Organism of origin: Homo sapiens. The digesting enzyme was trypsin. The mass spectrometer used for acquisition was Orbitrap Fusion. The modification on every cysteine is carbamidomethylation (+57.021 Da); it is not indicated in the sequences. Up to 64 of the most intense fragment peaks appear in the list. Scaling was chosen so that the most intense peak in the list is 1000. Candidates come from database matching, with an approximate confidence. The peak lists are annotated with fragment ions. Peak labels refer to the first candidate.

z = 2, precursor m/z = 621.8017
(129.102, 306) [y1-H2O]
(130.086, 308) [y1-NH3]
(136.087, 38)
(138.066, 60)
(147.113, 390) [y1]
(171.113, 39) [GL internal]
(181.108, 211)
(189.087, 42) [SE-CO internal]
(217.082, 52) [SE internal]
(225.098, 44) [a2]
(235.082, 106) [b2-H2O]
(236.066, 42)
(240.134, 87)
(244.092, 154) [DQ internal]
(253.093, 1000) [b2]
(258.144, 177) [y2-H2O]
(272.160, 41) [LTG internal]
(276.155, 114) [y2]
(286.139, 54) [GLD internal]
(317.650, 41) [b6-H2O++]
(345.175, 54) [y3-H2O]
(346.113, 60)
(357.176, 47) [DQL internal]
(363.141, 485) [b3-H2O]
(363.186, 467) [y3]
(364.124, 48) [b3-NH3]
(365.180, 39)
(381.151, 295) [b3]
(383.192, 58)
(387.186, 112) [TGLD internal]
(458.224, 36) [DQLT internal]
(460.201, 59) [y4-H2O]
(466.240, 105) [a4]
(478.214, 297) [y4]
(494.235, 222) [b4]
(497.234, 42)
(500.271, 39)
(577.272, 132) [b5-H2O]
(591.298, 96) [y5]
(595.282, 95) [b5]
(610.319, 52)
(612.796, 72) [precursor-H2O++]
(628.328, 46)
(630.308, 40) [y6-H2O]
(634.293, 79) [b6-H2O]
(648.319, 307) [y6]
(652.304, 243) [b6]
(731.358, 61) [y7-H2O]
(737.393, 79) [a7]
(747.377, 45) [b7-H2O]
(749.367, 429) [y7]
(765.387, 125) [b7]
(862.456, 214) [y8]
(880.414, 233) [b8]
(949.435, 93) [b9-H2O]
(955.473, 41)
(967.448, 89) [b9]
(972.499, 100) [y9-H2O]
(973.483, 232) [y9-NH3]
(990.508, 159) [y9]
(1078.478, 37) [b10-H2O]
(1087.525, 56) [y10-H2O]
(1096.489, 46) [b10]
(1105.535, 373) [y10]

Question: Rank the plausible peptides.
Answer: HDQLTGLDSEK
ID confidence: 99%

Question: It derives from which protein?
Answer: Kinesin-like protein KIF1C (KIF1C, O43896), residues 230 to 240.